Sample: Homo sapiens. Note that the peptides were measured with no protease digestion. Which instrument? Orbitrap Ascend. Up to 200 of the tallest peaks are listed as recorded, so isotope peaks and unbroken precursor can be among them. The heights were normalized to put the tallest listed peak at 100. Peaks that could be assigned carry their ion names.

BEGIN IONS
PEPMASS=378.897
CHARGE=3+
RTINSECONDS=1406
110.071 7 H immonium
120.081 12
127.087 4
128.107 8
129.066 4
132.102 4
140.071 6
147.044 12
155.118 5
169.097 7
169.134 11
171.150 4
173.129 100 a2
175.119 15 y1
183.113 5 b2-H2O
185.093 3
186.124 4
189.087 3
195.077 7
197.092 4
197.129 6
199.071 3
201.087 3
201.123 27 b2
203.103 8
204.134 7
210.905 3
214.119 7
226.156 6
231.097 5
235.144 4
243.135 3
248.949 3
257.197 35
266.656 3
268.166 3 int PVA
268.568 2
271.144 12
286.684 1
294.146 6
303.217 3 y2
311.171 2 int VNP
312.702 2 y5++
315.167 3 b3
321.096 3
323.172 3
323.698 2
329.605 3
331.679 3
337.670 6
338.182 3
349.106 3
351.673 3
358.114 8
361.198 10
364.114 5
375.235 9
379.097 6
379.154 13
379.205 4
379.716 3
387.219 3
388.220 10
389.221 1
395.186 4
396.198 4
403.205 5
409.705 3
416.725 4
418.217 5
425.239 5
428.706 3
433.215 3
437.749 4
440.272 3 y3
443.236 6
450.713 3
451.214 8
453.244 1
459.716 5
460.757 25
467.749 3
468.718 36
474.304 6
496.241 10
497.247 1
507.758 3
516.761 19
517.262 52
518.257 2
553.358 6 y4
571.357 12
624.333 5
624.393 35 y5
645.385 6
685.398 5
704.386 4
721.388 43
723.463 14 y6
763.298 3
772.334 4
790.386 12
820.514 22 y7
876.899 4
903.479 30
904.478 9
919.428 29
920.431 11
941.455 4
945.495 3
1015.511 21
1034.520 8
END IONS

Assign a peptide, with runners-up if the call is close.
TVNPVAIHKR
Confidence: 99%
Not ruled out: n/a

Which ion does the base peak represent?
The ion a2 accounts for m/z 173.129: the first 2 residues (TV), charge 1+, minus CO.

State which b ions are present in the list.
b2 and b3.

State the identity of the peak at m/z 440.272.
For m/z 440.272, the assignment is y3: the last 3 residues (HKR), charge 1+.